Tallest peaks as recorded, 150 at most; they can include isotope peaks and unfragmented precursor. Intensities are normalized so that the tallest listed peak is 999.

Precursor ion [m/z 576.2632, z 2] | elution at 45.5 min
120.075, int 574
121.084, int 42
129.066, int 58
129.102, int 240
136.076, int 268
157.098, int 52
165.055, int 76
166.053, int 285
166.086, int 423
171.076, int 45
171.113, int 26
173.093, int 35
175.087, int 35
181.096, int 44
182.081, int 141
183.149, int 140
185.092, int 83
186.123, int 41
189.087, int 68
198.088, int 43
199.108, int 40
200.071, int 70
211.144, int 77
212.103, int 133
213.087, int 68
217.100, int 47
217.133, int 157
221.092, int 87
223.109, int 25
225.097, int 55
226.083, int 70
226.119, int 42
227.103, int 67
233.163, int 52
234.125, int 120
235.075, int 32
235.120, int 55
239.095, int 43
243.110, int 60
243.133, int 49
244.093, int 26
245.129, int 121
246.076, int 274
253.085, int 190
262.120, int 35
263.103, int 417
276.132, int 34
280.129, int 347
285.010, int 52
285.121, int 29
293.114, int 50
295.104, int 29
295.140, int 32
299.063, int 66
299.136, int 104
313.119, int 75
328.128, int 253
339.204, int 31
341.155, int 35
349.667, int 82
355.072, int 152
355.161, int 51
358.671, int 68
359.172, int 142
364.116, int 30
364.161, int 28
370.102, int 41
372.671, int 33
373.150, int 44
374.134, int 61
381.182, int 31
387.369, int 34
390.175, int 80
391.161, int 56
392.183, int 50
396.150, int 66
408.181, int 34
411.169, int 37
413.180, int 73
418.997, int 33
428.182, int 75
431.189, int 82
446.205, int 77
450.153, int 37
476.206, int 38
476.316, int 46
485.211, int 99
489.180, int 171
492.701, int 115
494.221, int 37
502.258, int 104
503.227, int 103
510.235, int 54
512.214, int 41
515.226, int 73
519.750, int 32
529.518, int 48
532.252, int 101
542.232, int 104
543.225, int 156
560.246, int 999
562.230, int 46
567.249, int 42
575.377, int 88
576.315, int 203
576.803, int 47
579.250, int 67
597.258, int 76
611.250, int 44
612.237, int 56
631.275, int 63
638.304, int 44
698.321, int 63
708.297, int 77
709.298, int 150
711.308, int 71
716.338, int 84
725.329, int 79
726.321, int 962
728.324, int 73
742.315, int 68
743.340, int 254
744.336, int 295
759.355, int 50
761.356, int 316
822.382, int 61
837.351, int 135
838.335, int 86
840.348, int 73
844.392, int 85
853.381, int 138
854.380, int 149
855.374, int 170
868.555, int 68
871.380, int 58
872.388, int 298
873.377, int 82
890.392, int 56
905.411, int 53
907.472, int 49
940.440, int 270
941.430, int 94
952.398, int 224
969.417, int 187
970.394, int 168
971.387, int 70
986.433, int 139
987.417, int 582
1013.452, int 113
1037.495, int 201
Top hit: FPNSGGPSQNF
Estimated confidence: 95%
PTMs: none; Elemental formula: C51H70N14O17; Monoisotopic mass: 1150.5043 Da; Matched intensity: 40%; Backbone bonds with an ion: 8 of 10; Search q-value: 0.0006; Source protein: Zinc finger protein 292 (ZNF292, O60281); Residues: 1589-1599; Species: Homo sapiens
Fragment annotation: 560.25 = b(6), 726.32 = b(8)-H2O, 987.42 = y(10)-NH3, 166.09 = y(1), 263.10 = y(2)-NH3, 280.13 = y(2), 872.39 = b(9), 744.34 = b(8), 969.42 = b(10)-NH3, 217.13 = a(2), 543.23 = b(6)-NH3, 854.38 = b(9)-H2O, 359.17 = b(3), 986.43 = b(10), 212.10 = int. PN, 245.13 = b(2), 299.14 = int. PNS, 542.23 = b(6)-H2O, 503.23 = b(5), 532.25 = a(6), 485.21 = b(5)-H2O, 844.39 = a(9), 716.34 = a(8), 185.09 = int. PS, 390.18 = y(3)-H2O, 446.21 = b(4), 413.18 = int. PNSGG, 243.11 = int. QN, 391.16 = y(3)-NH3, 510.24 = int. PNSGGP, 157.10 = int. PS-CO, 567.25 = p-H2O++, 262.12 = y(2)-H2O

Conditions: Biological source: Homo sapiens. Recorded for this sample: strain: C1R.B*35:01; material: B-lymphoblastoid cells; genotype: transfected with HLA-B*35:01; treatment: uninfected; extract: HLA class I peptides immunopurified with W6/32 antibody; fraction: pool 5. These are peptides measured without any protease digest. The instrument used was Q Exactive.